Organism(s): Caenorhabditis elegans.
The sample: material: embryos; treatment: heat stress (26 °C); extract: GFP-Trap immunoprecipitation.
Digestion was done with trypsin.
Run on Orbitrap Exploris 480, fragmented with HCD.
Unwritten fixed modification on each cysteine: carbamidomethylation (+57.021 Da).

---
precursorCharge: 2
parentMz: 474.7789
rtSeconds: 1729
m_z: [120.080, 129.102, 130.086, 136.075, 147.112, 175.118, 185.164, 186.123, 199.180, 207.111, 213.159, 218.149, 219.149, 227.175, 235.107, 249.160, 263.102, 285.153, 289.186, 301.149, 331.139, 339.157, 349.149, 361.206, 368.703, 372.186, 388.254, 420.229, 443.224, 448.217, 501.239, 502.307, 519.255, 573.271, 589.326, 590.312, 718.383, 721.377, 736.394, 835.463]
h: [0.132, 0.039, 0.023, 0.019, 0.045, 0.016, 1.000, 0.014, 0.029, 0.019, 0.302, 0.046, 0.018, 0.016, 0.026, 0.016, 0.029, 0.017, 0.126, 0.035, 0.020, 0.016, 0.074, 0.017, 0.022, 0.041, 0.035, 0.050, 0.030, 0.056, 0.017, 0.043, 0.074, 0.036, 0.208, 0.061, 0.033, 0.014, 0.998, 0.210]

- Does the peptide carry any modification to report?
  Nope.

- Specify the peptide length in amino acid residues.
  A total of 9 residues.

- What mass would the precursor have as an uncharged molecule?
  947.543 Da, i.e. (m/z − 1.00728) × 2.

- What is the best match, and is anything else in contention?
  IVFSNVAAK
Probability correct: 99%

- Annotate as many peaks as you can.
  185.164	a2
736.394	y7
213.159	b2
835.463	y8
589.326	y6
120.080	immonium F
289.186	y3
349.149	FSN internal
448.217	VFSN internal
218.149	y2
147.112	y1
372.186	SNVA internal
129.102	y1-18
301.149	SNV internal
388.254	y4
718.383	y7-18
235.107	FS internal
130.086	y1-17
368.703	y7^2
331.139	FSN-18 internal
207.111	FS-28 internal
285.153	NVA internal